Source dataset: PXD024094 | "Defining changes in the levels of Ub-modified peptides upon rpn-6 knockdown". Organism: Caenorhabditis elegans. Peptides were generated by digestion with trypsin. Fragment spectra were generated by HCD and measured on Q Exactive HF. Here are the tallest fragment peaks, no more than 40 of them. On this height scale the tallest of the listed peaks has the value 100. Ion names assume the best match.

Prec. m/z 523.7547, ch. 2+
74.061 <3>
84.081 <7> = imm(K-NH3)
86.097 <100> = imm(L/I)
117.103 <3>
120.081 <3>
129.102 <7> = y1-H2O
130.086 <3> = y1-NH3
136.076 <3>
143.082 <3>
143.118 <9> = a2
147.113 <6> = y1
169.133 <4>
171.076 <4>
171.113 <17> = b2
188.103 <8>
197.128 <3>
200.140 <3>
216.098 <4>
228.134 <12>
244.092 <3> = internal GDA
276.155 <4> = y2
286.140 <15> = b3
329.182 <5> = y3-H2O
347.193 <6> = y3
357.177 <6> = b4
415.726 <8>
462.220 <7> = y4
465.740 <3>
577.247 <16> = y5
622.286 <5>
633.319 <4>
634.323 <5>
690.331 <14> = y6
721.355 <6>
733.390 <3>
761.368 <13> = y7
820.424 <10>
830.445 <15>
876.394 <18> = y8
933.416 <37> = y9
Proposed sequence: LGDALDDAEK
ID confidence: 99%
Close rivals: n/a
Elemental formula: C43H71N11O19; Calculated mass: 1045.4928 Da; Bonds covered: 9 of 9